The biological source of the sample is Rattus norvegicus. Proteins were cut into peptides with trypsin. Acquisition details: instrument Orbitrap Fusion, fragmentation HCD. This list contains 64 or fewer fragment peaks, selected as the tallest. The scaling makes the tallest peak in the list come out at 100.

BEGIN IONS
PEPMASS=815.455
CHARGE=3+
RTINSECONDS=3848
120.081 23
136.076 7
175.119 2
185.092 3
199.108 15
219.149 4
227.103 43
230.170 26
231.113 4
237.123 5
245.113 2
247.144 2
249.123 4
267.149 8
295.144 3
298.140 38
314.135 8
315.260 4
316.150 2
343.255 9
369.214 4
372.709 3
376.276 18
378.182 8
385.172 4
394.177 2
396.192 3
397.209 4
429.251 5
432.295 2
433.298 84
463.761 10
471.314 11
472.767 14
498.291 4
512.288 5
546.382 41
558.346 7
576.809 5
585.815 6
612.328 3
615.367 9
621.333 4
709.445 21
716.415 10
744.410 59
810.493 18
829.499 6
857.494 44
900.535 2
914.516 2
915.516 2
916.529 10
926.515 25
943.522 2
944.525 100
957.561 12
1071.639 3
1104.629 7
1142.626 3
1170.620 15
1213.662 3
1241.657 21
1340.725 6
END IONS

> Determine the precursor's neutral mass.
A neutral mass of 2443.343 Da follows from (m/z − 1.00728) × 3.

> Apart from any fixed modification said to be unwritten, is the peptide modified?
Yep: a TMT 6/10/11-plex tag on the N-terminus and a TMT 6/10/11-plex tag on K18.

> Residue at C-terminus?
Lysine [K].

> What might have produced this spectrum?
(tmt)-LQSGELSPEAVFFTYLGK(tmt)
Confidence in the match: firm, 99%

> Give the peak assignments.
120.081 imm(F), 136.076 imm(Y), 185.092 internal SP, 199.108 internal PE-CO, 219.149 internal VF-CO, 227.103 internal PE, 230.170 whole tag, 231.113 internal FT-H2O, 247.144 internal VF, 249.123 internal FT, 267.149 internal FF-CO, 295.144 internal FF, 298.140 internal PEA, 314.135 internal SPE, 315.260 a1, 343.255 b1, 376.276 y1, 378.182 internal FFT-H2O, 385.172 internal SPEA, 396.192 internal FFT, 397.209 internal PEAV, 433.298 y2, 471.314 b2, 546.382 y3, 558.346 b3, 615.367 b4, 709.445 y4, 716.415 a5, 744.410 b5, 810.493 y5, 829.499 a6, 857.494 b6, 916.529 a7, 926.515 b7-H2O, 944.525 b7, 957.561 y6, 1104.629 y7, 1142.626 a9, 1170.620 b9, 1213.662 a10, 1241.657 b10, 1340.725 b11

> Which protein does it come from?
Fatty-acid amide hydrolase 1 (Faah, P97612), residues 86 to 103.